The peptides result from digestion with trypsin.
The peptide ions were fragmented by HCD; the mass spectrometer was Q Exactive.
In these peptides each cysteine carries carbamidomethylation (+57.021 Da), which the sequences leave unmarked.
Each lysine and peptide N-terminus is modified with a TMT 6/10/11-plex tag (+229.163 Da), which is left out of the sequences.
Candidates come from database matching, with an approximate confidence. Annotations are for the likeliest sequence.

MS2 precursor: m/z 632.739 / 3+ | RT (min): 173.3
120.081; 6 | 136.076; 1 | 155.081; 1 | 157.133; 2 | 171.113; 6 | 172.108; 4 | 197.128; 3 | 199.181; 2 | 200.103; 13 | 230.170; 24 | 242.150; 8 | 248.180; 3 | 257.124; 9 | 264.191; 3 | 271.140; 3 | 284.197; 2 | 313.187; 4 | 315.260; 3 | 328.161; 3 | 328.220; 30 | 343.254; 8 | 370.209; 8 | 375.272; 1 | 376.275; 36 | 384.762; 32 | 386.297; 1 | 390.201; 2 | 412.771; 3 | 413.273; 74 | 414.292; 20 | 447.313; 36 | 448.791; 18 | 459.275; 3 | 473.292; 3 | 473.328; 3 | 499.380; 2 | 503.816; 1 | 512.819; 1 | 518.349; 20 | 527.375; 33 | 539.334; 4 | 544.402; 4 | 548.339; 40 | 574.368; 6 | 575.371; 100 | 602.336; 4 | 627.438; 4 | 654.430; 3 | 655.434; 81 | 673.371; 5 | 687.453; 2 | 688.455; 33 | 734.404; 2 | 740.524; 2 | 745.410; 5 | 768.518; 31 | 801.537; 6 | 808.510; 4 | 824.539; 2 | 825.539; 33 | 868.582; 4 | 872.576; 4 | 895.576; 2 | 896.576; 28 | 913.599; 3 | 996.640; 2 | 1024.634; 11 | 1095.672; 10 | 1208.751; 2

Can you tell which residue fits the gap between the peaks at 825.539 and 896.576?
Observed 71.037, residue mass 71.037, matched to alanine (A).

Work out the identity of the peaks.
{"y1 +K": 376.275, "y2 +A": 447.313, "y3 +A": 518.349, "y4 +G": 575.371, "y5 +L": 688.455, "y6 +L": 801.537, "y7 +A": 872.576, "b1 +L": 343.254, "b2 +A": 414.292, "b3 +I": 527.375, "b4 +Q": 655.434, "b5 +L": 768.518, "b6 +G": 825.539, "b7 +A": 896.576, "b8 +Q": 1024.634, "b9 +A": 1095.672, "b10 +L": 1208.751, "b6-NH3": 808.510, "a1": 315.260, "a2": 386.297, "a3": 499.380, "a4": 627.438, "a5": 740.524, "a7": 868.582, "a8": 996.640, "LG internal": 171.113, "AQ-CO internal": 172.108, "AQ internal": 200.103, "IQ internal": 242.150, "GAQ internal": 257.124, "AQA internal": 271.140, "LLG internal": 284.197, "AIQ internal": 313.187, "GAQA internal": 328.161, "QLGA internal": 370.209, "tag ion": 230.170}

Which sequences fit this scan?
LAIQLGAQALLGAAK, 99%

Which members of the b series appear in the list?
b1, b2, b3, b4, b5, b6, b7, b8, b9 and b10.

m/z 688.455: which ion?
m/z 688.455: y5, the last 5 residues (LGAAK), charge 1+.

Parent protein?
Pyrroline-5-carboxylate reductase 2 (PYCR2, Q96C36), residues 201 to 215.